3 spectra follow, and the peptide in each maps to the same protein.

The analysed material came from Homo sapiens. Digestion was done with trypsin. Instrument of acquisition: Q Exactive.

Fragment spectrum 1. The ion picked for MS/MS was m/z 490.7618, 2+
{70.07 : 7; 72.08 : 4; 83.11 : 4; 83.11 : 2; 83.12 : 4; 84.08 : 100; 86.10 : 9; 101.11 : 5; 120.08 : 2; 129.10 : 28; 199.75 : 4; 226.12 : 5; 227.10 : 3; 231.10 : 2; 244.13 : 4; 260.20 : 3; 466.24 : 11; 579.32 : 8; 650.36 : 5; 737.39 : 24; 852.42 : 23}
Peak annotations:
- immonium K-NH3, 84.08
- immonium L/I, 86.10
- a1, 101.11
- immonium F, 120.08
- b2-H2O, 226.12
- b2-NH3, 227.10
- b2, 244.13
- y4, 466.24
- y5, 579.32
- y6, 650.36
- y7, 737.39
- y8, 852.42
Ranking:
- KDSAIGFSR - 99%

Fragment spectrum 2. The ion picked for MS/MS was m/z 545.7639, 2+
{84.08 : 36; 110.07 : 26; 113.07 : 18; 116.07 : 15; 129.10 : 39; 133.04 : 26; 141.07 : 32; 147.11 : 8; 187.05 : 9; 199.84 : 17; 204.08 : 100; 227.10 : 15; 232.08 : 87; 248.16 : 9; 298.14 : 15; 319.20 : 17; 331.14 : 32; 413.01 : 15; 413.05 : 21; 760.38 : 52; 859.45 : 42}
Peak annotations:
- immonium K-NH3, 84.08
- y1-H2O, 129.10
- a1, 133.04
- y1, 147.11
- a2, 204.08
- internal-PE, 227.10
- b2, 232.08
- y2, 248.16
- internal-PEA, 298.14
- y3, 319.20
- b3, 331.14
- y7, 760.38
- y8, 859.45
Ranking:
- C(cam)AVSQPEATK - 99%

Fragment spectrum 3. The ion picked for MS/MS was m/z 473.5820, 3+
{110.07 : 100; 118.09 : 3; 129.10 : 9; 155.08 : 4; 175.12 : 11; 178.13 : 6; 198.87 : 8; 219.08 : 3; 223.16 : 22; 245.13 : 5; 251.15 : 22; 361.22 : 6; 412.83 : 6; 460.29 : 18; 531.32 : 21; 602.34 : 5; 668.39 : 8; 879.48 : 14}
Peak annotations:
- immonium H, 110.07
- y1, 175.12
- internal-AM(ox), 219.08
- a2, 223.16
- y2-NH3, 245.13
- b2, 251.15
- y3, 361.22
- y4, 460.29
- y5, 531.32
- y6, 668.39
- y8, 879.48
Ranking:
- HLAM(ox)APNHAVVSR - 99%

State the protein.
Lactotransferrin (LTF, P02788).

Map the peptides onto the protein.
CAVSQPEATK (28-37), KDSAIGFSR (320-328), HLAMAPNHAVVSR (609-621).

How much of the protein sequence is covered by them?
Out of 710 residues, 32; that is 5%.